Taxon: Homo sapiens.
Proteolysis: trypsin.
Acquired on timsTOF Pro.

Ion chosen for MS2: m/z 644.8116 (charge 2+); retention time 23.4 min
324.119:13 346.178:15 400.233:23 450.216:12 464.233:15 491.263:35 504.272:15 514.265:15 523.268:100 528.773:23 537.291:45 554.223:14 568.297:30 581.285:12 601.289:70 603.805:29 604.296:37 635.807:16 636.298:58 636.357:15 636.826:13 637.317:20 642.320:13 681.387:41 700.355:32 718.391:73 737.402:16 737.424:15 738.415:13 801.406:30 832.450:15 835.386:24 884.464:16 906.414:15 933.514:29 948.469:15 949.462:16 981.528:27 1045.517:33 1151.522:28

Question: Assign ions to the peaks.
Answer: 324.119 b3-NH3, 346.178 internal PFT, 400.233 y4-CH4SO, 464.233 y4, 514.265 y9-H2O^2, 523.268 y9^2, 537.291 y5-CH4SO, 601.289 y5, 635.807 prec-H2O^2, 636.298 prec-NH3^2, 636.357 y6-CH4SO, 700.355 y6, 737.402 y7-CH4SO, 801.406 y7, 948.469 y8, 981.528 y9-CH4SO, 1045.517 y9

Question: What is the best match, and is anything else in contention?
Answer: QDPFTVHM[+15.9949]AAR
Probability: 99%
Close rivals: none close